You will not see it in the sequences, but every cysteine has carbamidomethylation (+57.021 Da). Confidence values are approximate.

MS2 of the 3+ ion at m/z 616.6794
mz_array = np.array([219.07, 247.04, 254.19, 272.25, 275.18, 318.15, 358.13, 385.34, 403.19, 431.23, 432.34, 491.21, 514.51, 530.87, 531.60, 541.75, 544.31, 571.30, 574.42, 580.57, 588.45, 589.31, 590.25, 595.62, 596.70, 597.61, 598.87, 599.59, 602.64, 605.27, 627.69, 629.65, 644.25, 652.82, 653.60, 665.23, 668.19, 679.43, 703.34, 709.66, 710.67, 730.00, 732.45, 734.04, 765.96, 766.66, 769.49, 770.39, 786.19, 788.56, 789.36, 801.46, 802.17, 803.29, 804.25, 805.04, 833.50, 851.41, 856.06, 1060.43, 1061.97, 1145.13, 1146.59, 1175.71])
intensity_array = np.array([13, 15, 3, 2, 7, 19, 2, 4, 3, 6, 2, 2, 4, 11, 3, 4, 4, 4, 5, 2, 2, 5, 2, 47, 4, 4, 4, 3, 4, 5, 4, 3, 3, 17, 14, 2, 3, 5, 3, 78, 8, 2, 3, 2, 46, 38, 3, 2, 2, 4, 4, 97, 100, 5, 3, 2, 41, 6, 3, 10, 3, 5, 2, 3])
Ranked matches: {"M(+15.99)VAILEDPFILVTDKK": "99%"}
Modifications: oxidation on M1; Calculated mass: 1847.0114 Da; Precursor mass error: +2.7 ppm; Matched intensity: 48%; Cleavages seen: 9 of 15; From protein: Chaperonin GroEL (groL, A0A136WF42); Protein positions: 209-224; Species: Anaerotignum neopropionicum; Order not fixed by the main ion series: M1-V2, P8-I10, L11-V12, T13-D14
Fragment assignments: 801.46 -> y14^2, 709.66 -> y12^2, 765.96 -> y13^2, 318.15 -> b3, 652.82 -> y11^2, 247.04 -> b2, 219.07 -> a2, 530.87 -> y9^2, 1060.43 -> y9, 275.18 -> y2, 431.23 -> b4, 679.43 -> b12^2, 544.31 -> b5, 403.19 -> a4, 703.34 -> y6, 1175.71 -> y10, 588.45 -> y10^2, 491.21 -> y4, 432.34 -> b4 iso1

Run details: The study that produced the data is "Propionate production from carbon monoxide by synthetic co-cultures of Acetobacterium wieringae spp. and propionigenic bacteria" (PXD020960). The study's record names Acetobacterium wieringae and Anaerotignum neopropionicum DSM 3847. Recorded for this sample: strain: Acetobacterium wieringae strain JM + Anaerotignum neopropionicum DSM 3847; material: cell pellet; treatment: carbon monoxide with 20 mM acetate; medium: basal medium with 1 mM formate, 0.1 g/L yeast extract, 20 mM acetate, CO/N2/CO2 (50:30:20) headspace; time: day 4; extract: SDS lysate, in-gel trypsin digest; fraction: gel slice 1. Proteins were proteolysed with trypsin. MS instrument: LTQ Orbitrap | fragmentation: CID. Fragments were measured at unit resolution, so match them within 0.5 m/z.